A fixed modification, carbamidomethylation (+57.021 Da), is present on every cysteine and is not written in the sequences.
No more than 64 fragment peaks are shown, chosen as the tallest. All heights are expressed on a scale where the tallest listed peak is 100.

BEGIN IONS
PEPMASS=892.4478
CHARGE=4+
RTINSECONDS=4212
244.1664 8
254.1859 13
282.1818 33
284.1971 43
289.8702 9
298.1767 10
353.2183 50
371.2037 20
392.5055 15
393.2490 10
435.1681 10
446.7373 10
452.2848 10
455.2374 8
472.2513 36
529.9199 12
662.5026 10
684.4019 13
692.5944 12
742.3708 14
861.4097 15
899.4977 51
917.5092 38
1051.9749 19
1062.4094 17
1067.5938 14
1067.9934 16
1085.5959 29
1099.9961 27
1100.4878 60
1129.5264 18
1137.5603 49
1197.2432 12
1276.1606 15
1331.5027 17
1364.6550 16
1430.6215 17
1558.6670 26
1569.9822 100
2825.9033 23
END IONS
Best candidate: GILFGQTSIPAIAVPLSLM[Oxidation]NCDDHSNDVLTHSK
Assignment confidence: 0.90
Chemical formula: C154H248N42O51S2
Matched intensity: 48%
Backbone bonds with an ion: 8 of 32
Residues the ladder does not order: G1-L3, F4-I9, P10-A11, I12-V14, P15-D23, H24-D27, V28-L29, H31-K33
Matched peaks: 282.1818 = int IPA, 284.1971 = b3, 298.1767 = int SIP, 353.2183 = int PAIA, 371.2037 = y3, 452.2848 = int PAIAV, 472.2513 = y4, 684.4019 = y6, 899.4977 = b9-18, 917.5092 = b9, 1067.5938 = b11-18, 1067.9934 = y19-64(2+), 1085.5959 = b11, 1099.9961 = y19(2+), 1137.5603 = y10

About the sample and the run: Material from Schistosoma mansoni was analysed. Sample conditions: material: esophageal fragment; time: adult, 45 days after mouse infection. Peptides were produced with trypsin as the protease.